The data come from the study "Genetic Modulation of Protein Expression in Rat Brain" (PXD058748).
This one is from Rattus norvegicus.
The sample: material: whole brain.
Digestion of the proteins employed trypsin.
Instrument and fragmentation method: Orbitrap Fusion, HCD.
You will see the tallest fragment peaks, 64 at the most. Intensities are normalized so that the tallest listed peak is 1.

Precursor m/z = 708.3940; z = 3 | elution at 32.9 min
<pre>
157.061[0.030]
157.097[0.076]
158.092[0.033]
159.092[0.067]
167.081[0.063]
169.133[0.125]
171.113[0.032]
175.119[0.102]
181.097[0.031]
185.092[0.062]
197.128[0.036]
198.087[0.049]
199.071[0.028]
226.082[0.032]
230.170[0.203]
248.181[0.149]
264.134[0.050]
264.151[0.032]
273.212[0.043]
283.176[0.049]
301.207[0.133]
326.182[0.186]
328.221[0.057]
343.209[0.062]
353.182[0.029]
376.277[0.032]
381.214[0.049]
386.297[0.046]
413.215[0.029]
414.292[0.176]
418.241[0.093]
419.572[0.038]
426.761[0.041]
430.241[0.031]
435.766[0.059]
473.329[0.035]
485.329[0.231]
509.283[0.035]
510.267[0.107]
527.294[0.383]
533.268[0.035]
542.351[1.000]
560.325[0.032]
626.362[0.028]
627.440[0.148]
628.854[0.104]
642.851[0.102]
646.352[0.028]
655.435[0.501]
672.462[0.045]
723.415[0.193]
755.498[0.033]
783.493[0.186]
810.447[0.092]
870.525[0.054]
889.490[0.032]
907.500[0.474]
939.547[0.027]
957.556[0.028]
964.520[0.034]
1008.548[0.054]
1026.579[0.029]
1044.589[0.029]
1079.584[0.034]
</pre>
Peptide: (+229.16)-ALAGLQSSSATPSPVPSPAR
Certainty: high
Modified residues: a TMT 6/10/11-plex tag on the N-terminus
Formula: C89[13C]4H156N25[15N]O30
Calculated monoisotopic mass: 2122.1585 Da
Explained intensity: 81%
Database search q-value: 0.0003
Protein match: Caskin-1 (Caskin1, Q8VHK2)
Residues: 1287-1306
Organism: Rattus norvegicus
Observed mass: 2122.160 Da
Order not shown by the fragments: P18-A19
Peaks accounted for: 157.097 (internal PS-CO) | 158.092 (y1-NH3) | 167.081 (internal PS-H2O) | 169.133 (internal PV-CO) | 171.113 (internal GL) | 175.119 (y1) | 185.092 (internal PS) | 197.128 (internal PV) | 230.170 (tag ion) | 264.151 (y5++) | 273.212 (a1) | 301.207 (b1) | 326.182 (y3-NH3) | 343.209 (y3) | 353.182 (internal PSPA) | 381.214 (internal PSPV) | 386.297 (a2) | 413.215 (y4-NH3) | 414.292 (b2) | 430.241 (y4) | 485.329 (b3) | 509.283 (y5-H2O) | 510.267 (y5-NH3) | 527.294 (y5) | 542.351 (b4) | 626.362 (y6) | 627.440 (a5) | 655.435 (b5) | 723.415 (y7) | 755.498 (a6) | 783.493 (b6) | 810.447 (y8) | 870.525 (b7) | 889.490 (y9-H2O) | 907.500 (y9) | 939.547 (b8-H2O) | 957.556 (b8) | 1008.548 (y10) | 1026.579 (b9-H2O) | 1044.589 (b9) | 1079.584 (y11)